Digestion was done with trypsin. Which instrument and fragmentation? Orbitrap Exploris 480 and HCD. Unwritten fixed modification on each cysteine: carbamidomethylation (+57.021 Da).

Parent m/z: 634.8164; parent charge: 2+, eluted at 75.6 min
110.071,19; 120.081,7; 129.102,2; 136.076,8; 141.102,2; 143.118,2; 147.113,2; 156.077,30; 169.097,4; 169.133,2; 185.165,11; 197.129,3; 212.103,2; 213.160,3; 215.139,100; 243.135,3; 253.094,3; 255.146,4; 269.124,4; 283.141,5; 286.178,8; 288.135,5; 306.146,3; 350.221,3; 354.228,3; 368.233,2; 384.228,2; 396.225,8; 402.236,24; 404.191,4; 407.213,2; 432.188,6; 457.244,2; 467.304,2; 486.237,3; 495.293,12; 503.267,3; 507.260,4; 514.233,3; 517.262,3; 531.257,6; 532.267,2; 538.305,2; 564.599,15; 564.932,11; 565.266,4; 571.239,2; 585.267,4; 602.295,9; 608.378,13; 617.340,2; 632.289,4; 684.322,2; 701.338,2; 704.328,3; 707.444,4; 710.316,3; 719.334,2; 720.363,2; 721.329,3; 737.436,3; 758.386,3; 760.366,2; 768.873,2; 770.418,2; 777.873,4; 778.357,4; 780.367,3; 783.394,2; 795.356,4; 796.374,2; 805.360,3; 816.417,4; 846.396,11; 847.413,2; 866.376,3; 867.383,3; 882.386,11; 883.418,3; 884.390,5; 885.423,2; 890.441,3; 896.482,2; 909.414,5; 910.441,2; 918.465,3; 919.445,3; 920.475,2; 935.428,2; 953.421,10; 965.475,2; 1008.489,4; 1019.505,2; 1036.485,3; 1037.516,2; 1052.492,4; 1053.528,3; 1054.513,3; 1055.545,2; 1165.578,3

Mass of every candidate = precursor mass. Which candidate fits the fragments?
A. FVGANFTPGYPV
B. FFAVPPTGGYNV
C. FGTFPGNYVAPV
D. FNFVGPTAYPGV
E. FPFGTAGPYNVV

FGTFPGNYVAPV, option C. Matched b and y ions per candidate: 4 for A, 1 for B, 7 for C, 1 for D and 1 for E.

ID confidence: confident
Peak identities:
120.081: imm(F)
136.076: imm(Y)
197.129: y2-H2O
215.139: y2
269.124: internal-PGN
286.178: y3
288.135: b3-H2O
306.146: b3
432.188: internal-PGNY
531.257: internal-PGNYV
602.295: internal-PGNYVA
721.329: b7
816.417: y8
866.376: b8-H2O
867.383: b8-NH3
884.390: b8
1036.485: b10-H2O
1054.513: b10
Probably mixed in: EIPGGALVLVASYDDPGTK (3+, m/z 634.67): y1 147.113, b2 243.135, y4 402.236, y5 517.262, y6 632.289, y7 795.356, y8 882.386, y9 953.421, y10 1052.492, y11 1165.578